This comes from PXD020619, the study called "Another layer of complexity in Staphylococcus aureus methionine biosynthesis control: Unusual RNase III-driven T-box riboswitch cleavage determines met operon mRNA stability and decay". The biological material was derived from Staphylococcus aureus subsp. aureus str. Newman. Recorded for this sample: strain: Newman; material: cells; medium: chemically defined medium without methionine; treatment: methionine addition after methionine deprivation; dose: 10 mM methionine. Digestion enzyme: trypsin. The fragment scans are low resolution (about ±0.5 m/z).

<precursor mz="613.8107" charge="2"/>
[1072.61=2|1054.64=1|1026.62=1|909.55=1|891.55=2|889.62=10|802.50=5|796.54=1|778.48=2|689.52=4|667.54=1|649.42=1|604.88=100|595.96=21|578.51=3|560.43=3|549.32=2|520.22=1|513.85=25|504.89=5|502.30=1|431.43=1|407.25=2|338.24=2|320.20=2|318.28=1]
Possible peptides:
#1 EAHSLEELYK(+8) | confident, 99%
Modified residues: a heavy SILAC label on K10
Elemental formula: C48[13C]6H83N11[15N]2O19
Theoretical neutral mass: 1225.6070 Da
Explained intensity: 84%
Backbone bonds with an ion: 9 of 9
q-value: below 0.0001
From protein: Glutamyl-tRNA(Gln) amidotransferase subunit A (gatA, A6QIC8)
Position in protein: 335-344
Taxon: Staphylococcus aureus
Order not fixed by the main ion series: none
Peak assignments:
* 318.28 = y2
* 320.20 = b3-18
* 338.24 = b3
* 407.25 = b4-18
* 431.43 = y3
* 504.89 = y8-18(2+)
* 513.85 = y8(2+)
* 549.32 = y9(2+)
* 560.43 = y4
* 604.88 = prec-18(2+)
* 649.42 = b6-18
* 689.52 = y5
* 778.48 = b7-18
* 802.50 = y6
* 889.62 = y7
* 891.55 = b8-18
* 909.55 = b8
* 1072.61 = b9